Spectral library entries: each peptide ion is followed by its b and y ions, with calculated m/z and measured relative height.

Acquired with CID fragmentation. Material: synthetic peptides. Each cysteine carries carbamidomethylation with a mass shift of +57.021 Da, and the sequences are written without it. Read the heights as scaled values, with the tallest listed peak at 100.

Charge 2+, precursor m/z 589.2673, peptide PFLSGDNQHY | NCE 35
182.081,3 y1
245.128,62 b2
319.140,9 y2
358.213,31 b3
445.245,12 b4
447.199,2 y3
467.207,4 y8(2+)
498.730,61 b9(2+)
502.266,3 b5
540.741,5 y9(2+)
561.242,31 y4
617.293,17 b6
676.269,9 y5
731.336,1 b7
733.290,43 y6
820.322,100 y7
859.394,9 b8
933.406,98 y8
996.453,4 b9
1080.474,15 y9

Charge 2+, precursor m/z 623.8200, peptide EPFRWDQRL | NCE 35
416.262,100 y3
510.772,6 y7(2+)
531.289,1 y4
558.273,24 b8(2+)
559.299,83 y8(2+)
717.368,3 y5
831.378,76 b6

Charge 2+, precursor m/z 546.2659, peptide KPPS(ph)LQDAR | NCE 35
175.119,5 y1
226.155,14 b2
245.124,1 y4(2+)
246.156,100 y2
361.183,4 y3
385.166,1 y6(2+)
423.691,2 b7(2+)
433.692,42 y7(2+)
459.210,1 b8(2+)
482.218,38 y8(2+)
489.242,40 y4
490.206,3 b4
602.326,9 y5
603.290,5 b5
731.349,7 b6
769.324,22 y6
846.376,61 b7
866.377,13 y7
917.413,2 b8
963.430,4 y8

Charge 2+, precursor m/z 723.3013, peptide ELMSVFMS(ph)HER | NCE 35
243.134,14 b2
304.162,10 y2
370.133,1 y5(2+)
374.174,11 b3
441.220,22 y3
443.668,30 y6(2+)
461.206,10 b4
493.202,11 y7(2+)
536.718,56 y8(2+)
560.275,48 b5
571.724,10 b9(2+)
602.238,75 y9(2+)
608.219,43 y4
636.245,14 b10(2+)
658.780,13 y10(2+)
739.259,19 y5
838.384,6 b7
886.328,100 y6
985.396,12 y7
1005.382,2 b8
1072.428,26 y8
1142.441,3 b9
1203.469,8 y9
1271.484,9 b10

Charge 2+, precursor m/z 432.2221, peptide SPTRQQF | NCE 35
166.086,50 y1
185.092,27 b2
285.653,11 b5(2+)
286.140,3 b3
294.145,40 y2
340.180,33 y5(2+)
349.683,100 b6(2+)
388.706,48 y6(2+)
422.203,45 y3
442.241,24 b4
570.299,40 b5
578.305,10 y4
679.352,32 y5
698.358,61 b6
776.405,3 y6

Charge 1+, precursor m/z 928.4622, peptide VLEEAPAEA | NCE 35
342.202,1 b3
387.187,52 y4
458.225,11 y5
542.282,29 b5
587.267,4 y6
639.335,8 b6
710.372,21 b7
716.310,7 y7
829.394,40 y8
839.415,100 b8

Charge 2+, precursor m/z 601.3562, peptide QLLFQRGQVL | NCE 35
231.170,19 y2
242.150,9 b2
286.679,1 y5(2+)
355.234,15 b3
359.229,2 y3
393.735,1 b6(2+)
416.250,5 y4
422.245,7 b7(2+)
424.243,11 y7(2+)
480.785,10 y8(2+)
486.275,65 b8(2+)
502.302,11 b4
535.809,100 b9(2+)
537.327,7 y9(2+)
572.352,47 y5
630.361,2 b5
700.410,22 y6
786.462,6 b6
843.484,5 b7
847.478,28 y7
960.562,24 y8
971.542,16 b8
1073.647,1 y9

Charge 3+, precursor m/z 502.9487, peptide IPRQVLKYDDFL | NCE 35
614.838,6 b10(2+)
688.372,100 b11(2+)
697.377,2 y11(2+)

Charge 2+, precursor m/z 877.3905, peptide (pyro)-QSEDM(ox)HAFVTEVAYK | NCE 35
310.176,18 y2
328.114,2 b3
381.213,22 y3
399.640,3 b7(2+)
405.224,4 y7(2+)
443.141,9 b4
473.174,1 b8(2+)
478.758,1 y8(2+)
480.282,23 y4
514.277,2 y9(2+)
522.708,6 b9(2+)
573.232,7 b10(2+)
582.806,22 y10(2+)
590.176,10 b5
609.324,15 y5
637.753,5 b11(2+)
656.324,48 y11(2+)
687.288,11 b12(2+)
710.372,63 y6
713.837,15 y12(2+)
722.806,6 b13(2+)
727.235,36 b6
778.359,6 y13(2+)
798.272,54 b7
804.338,10 b14(2+)
809.440,46 y7
821.875,6 y14(2+)
945.341,46 b8
956.509,100 y8
1027.546,67 y9
1044.409,57 b9
1145.457,5 b10
1164.605,37 y10
1274.499,34 b11
1311.640,2 y11
1373.568,28 b12
1426.667,4 y12
1444.605,33 b13
1607.668,13 b14

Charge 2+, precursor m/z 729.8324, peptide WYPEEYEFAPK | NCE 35
244.166,3 y2
315.203,2 y3
350.150,15 b2
462.271,2 y4
555.261,52 y9(2+)
591.314,2 y5
636.793,3 y10(2+)
705.288,1 b5
754.377,4 y6
883.420,2 y7
1012.462,2 y8
1109.515,100 y9
1144.462,2 b8
1215.499,3 b9

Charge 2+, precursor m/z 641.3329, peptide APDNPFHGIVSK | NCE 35
234.145,21 y2
284.124,13 b3
333.213,22 y3
390.177,2 b7(2+)
394.227,4 y7(2+)
398.167,26 b4
418.688,4 b8(2+)
442.753,14 y8(2+)
446.297,9 y4
475.230,5 b9(2+)
495.220,5 b5
499.775,68 y9(2+)
503.319,46 y5
524.764,7 b10(2+)
557.288,36 y10(2+)
568.280,3 b11(2+)
605.814,91 y11(2+)
779.347,31 b7
787.446,12 y7
836.369,8 b8
884.499,100 y8
949.453,37 b9
998.542,34 y9
1048.521,54 b10
1113.569,20 y10
1135.553,17 b11

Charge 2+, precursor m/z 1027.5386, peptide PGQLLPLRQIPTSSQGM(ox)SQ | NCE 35
396.224,3 b4
438.165,1 y4
509.308,7 b5
566.224,2 y5
653.256,4 y6
719.445,2 b7
740.288,5 y7
773.388,2 y14(2+)
808.960,3 b15(2+)
829.930,1 y15(2+)
837.470,2 b16(2+)
841.336,2 y8
875.546,8 b8
886.472,1 y16(2+)
910.988,7 b17(2+)
938.388,69 y9
950.501,2 y17(2+)
954.504,11 b18(2+)
979.012,2 y18(2+)
1003.605,8 b9
1051.472,4 y10
1116.689,100 b10
1179.531,2 y11
1213.742,2 b11
1314.789,7 b12
1335.632,4 y12
1401.821,5 b13
1488.853,4 b14
1545.769,30 y14
1616.912,5 b15
1658.853,3 y15
1673.933,1 b16

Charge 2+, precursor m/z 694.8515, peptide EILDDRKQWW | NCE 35
205.097,11 y1
243.134,11 b2
356.218,4 b3
391.176,26 y2
402.219,11 y5(2+)
459.733,30 y6(2+)
471.245,4 b4
499.767,7 b8(2+)
517.246,19 y7(2+)
519.235,7 y3
573.788,37 y8(2+)
586.272,19 b5
592.807,100 b9(2+)
630.330,37 y9(2+)
647.330,11 y4
742.373,7 b6
803.431,37 y5
870.468,22 b7
918.458,26 y6
998.527,30 b8
1033.485,15 y7
1146.569,19 y8
1184.606,11 b9

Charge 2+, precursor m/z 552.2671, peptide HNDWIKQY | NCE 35
182.081,12 y1
252.109,55 b2
276.163,1 y4(2+)
310.140,40 y2
367.136,33 b3
369.203,1 y5(2+)
397.701,4 b6(2+)
426.716,3 y6(2+)
438.235,47 y3
461.730,72 b7(2+)
666.299,96 b5
737.398,37 y5
794.394,100 b6
852.425,59 y6
922.453,9 b7